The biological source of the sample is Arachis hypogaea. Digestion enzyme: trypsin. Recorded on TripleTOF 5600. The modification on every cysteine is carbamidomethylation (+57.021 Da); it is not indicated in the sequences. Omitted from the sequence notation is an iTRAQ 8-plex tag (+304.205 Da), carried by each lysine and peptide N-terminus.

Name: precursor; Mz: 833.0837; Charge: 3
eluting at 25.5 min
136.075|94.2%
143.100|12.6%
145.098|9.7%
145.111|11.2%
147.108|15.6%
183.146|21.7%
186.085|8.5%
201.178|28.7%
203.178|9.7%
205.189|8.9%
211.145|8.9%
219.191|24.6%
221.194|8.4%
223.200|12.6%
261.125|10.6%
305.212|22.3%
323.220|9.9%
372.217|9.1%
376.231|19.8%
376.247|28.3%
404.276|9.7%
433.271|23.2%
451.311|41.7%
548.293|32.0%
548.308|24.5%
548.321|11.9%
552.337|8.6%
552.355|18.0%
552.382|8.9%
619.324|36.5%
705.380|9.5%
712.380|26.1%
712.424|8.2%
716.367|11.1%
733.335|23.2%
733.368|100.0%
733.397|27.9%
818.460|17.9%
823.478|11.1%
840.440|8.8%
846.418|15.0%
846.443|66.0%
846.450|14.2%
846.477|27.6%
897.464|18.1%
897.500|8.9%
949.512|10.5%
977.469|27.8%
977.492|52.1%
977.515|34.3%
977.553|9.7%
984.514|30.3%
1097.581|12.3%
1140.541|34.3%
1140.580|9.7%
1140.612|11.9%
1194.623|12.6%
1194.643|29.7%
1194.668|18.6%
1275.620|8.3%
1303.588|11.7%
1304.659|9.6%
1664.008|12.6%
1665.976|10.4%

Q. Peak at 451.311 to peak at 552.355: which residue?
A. They sit 101.044 apart, and that matches threonine (T) (residue mass 101.048).

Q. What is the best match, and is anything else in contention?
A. AGN(deam)ANIMYYPLSGQCTK
Certainty: 0.98

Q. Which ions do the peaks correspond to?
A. 136.075 -> imm. Y | 186.085 -> int AN | 305.212 -> intact tag | 376.247 -> b1 | 433.271 -> b2 | 451.311 -> y1 | 548.293 -> b3 | 552.355 -> y2 | 619.324 -> b4 | 705.380 -> a5 | 712.380 -> y3 | 733.368 -> b5 | 818.460 -> a6 | 840.440 -> y4 | 846.450 -> b6 | 897.464 -> y5 | 977.492 -> b7 | 984.514 -> y6 | 1097.581 -> y7 | 1140.580 -> b8 | 1194.643 -> y8

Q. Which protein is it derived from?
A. Glycoside hydrolase family 5 domain-containing protein (Ahy_A02g005385, A0A445E6U9), residues 405 to 421 (shared; other genes: 1).

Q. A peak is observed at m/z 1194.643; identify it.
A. The ion y8 accounts for m/z 1194.643: the last 8 residues (PLSGQCTK), charge 1+.

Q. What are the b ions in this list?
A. b1, b2, b3, b4, b5, b6, b7 and b8.

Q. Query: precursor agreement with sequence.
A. Calc. m/z 833.0940, error -12.4 ppm.